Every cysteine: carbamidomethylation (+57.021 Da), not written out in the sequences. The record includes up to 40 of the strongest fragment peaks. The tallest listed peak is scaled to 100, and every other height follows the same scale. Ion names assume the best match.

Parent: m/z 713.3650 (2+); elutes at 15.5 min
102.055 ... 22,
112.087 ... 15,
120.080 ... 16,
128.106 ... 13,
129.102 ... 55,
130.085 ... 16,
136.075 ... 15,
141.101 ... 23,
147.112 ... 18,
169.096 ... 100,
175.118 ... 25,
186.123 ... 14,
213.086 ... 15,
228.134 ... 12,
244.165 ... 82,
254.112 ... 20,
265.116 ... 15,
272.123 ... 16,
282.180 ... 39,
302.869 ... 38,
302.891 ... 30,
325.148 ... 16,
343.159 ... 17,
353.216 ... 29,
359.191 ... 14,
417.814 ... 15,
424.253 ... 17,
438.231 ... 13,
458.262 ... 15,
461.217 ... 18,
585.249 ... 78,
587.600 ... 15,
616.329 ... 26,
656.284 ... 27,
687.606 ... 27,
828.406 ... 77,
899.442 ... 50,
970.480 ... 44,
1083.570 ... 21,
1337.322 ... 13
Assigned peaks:
  147.112 y1
  244.165 y2
  359.191 y3
  458.262 y4
  616.329 y6
  828.406 y8
  899.442 y9
  970.480 y10
  1083.570 y11
  272.123 b3
  343.159 b4
  129.102 y1-H2O
  130.085 y1-NH3
  254.112 b3-H2O
  325.148 b4-H2O
  438.231 b5-H2O
  282.180 int(PAL)
  353.216 int(PALA)
  424.253 int(PALAA)
  585.249 int(PDASVD)
Call: SSPALAAPDASVDPK [near certain]
Formula: C61H100N16O23; Theoretical neutral mass: 1424.7147 Da; Bond coverage: 10 of 14; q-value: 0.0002; From protein: AT-rich interactive domain-containing protein 1B (Arid1b, E9Q4N7)

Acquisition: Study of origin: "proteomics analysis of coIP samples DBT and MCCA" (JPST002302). The sample under study is from Mus musculus. Experimental condition: genotype: wild type; treatment: anti-DBT antibody pull-down. The proteins had been digested by trypsin. The peptide ions were fragmented by HCD; the mass spectrometer was Q Exactive.